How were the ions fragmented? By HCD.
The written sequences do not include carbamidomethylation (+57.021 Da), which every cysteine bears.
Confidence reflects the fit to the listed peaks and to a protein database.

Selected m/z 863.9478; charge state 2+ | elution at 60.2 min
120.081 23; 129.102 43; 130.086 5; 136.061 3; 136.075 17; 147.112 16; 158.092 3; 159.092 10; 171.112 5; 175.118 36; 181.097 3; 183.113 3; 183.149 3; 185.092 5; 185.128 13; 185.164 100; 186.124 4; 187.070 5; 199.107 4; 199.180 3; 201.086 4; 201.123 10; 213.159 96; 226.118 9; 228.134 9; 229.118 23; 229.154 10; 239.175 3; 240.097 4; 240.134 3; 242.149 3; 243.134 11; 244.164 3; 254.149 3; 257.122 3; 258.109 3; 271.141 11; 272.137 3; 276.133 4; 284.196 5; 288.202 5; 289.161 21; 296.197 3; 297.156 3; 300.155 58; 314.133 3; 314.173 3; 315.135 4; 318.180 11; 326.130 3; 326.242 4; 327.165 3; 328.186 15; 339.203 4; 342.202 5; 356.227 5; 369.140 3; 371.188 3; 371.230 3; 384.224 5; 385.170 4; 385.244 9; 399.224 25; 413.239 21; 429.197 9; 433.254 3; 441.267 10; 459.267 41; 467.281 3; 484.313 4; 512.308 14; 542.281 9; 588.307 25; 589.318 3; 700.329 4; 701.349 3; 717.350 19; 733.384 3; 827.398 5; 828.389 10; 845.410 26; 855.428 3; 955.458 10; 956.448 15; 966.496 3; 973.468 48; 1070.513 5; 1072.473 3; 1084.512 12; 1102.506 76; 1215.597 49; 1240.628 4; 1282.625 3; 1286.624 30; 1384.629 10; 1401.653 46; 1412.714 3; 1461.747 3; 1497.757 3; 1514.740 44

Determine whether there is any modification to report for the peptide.
None to report.

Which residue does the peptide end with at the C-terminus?
R = arginine.

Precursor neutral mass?
By the relation M = (m/z − 1.00728) × 2, M is 1725.881 Da.

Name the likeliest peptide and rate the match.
{"IVLDALEQQEEGINR": "confident"}

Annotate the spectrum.
158.092 (y1-NH3), 171.112 (internal GI), 175.118 (y1), 185.128 (internal AL), 185.164 (a2), 187.070 (internal DA), 201.123 (internal LD-CO), 213.159 (b2), 228.134 (internal IN), 229.118 (internal LD), 240.097 (internal EQ-H2O), 243.134 (internal LE), 257.122 (internal QQ), 258.109 (internal EQ), 272.137 (y2-NH3), 289.161 (y2), 300.155 (internal LDA), 314.173 (internal ALE), 326.242 (b3), 328.186 (internal VLD), 399.224 (internal VLDA), 413.239 (internal LDAL), 429.197 (internal DALE), 441.267 (b4), 459.267 (y4), 484.313 (a5), 512.308 (b5), 588.307 (y5), 700.329 (y6-NH3), 717.350 (y6), 827.398 (y7-H2O), 828.389 (y7-NH3), 845.410 (y7), 855.428 (p-NH3^2), 955.458 (y8-H2O), 956.448 (y8-NH3), 973.468 (y8), 1084.512 (y9-H2O), 1102.506 (y9), 1215.597 (y10), 1286.624 (y11), 1384.629 (y12-NH3), 1401.653 (y12), 1514.740 (y13)

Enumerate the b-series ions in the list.
b2, b3, b4 and b5.

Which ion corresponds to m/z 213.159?
Peak m/z 213.159 -> b2: the first 2 residues (IV), charge 1+.

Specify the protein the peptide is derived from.
PRA1 family protein 3 (ARL6IP5, O75915), residues 164 to 178.